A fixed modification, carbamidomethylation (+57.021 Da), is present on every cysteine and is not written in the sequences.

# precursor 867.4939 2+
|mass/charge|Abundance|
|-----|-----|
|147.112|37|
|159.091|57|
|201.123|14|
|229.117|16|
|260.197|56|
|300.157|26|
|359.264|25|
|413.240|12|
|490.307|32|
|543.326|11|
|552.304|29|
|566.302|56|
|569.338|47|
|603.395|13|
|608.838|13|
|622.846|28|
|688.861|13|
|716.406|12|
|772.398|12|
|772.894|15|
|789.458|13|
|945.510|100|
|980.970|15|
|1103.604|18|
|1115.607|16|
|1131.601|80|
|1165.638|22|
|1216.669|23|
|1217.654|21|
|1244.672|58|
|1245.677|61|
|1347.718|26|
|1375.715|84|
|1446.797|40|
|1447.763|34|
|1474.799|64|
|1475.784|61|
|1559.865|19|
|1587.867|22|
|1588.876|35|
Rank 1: LRALDFTQWLMVLK
Match probability: 0.99
Molecular formula: C82H132N20O19S | Monoisotopic mass: 1732.9698 Da | Precursor error: +2.0 ppm | Bonds covered: 8 of 13 | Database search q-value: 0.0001 | Order taken from the database: L1-D5, T7-Q8
Matched peaks: 147.11 y1; 260.20 y2; 359.26 y3; 490.31 y4; 603.40 y5; 789.46 y6; 1165.64 y9; 569.34 b5; 716.41 b6; 945.51 b8; 1131.60 b9; 566.30 b9^2; 1244.67 b10; 622.85 b10^2; 1375.72 b11; 1474.80 b12; 1587.87 b13; 688.86 y11-17^2; 1446.80 y12-18; 1447.76 y12-17; 552.30 b5-17; 1103.60 a9; 1347.72 a11; 1559.87 a13; 201.12 int LD-28; 229.12 int LD; 300.16 int ALD; 159.09 imm. W; 1245.68 b10 isotope; 1588.88 b13 isotope

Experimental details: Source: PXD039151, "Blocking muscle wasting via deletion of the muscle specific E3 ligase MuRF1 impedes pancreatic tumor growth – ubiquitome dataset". The sample was prepared from Mus musculus. Experimental condition: material: tibialis anterior muscle (pooled); extract: diGly (K-ε-GG) ubiquitin remnant peptide enrichment. The enzyme used for digestion was trypsin. Acquisition details: instrument Orbitrap Fusion Lumos, fragmentation HCD.